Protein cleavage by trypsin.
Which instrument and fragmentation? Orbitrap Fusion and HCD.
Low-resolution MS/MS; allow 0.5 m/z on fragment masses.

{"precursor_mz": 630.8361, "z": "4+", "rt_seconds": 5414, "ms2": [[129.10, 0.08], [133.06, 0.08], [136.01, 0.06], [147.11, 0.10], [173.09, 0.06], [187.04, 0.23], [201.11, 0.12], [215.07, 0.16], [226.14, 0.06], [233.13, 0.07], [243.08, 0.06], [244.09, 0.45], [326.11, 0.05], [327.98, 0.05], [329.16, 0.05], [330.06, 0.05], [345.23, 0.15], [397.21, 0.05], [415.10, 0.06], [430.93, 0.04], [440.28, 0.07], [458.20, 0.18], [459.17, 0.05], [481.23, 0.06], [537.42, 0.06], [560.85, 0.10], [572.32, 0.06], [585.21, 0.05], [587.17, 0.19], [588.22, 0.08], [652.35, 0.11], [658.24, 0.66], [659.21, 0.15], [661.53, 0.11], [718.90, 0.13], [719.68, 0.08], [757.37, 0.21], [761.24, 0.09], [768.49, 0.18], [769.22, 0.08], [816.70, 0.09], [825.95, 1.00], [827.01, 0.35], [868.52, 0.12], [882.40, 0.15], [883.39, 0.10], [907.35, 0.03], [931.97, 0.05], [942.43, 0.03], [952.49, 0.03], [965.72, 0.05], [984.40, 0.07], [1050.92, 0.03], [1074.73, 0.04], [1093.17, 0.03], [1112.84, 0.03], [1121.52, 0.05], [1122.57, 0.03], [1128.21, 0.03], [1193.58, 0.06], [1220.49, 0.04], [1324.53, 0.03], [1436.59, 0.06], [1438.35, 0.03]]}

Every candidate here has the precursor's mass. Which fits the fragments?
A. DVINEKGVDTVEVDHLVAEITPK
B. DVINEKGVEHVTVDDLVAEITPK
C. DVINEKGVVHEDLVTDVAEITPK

Chosen: B (DVINEKGVEHVTVDDLVAEITPK). For the b and y ions, the match counts are 18 for A, 22 for B and 17 for C.

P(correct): 98%
Peak identities:
b15++ 825.95
y6 658.24
y2 244.09
a2 187.04
y7 757.37
y5 587.17
y4 458.20
b14++ 768.49
b2 215.07
b16++ 882.40
y6 M+1 659.21
y3 345.23
b12++ 661.53
b12-H2O++ 652.35
y1 147.11
y14++ 769.22
y5 M+1 588.22
y1-H2O 129.10
y4-H2O 440.28
b9 984.40
y2-H2O 226.14
y3++ 173.09
y4 M+1 459.17
b17++ 931.97
b10 1121.52
b11 1220.49
b10 M+1 1122.57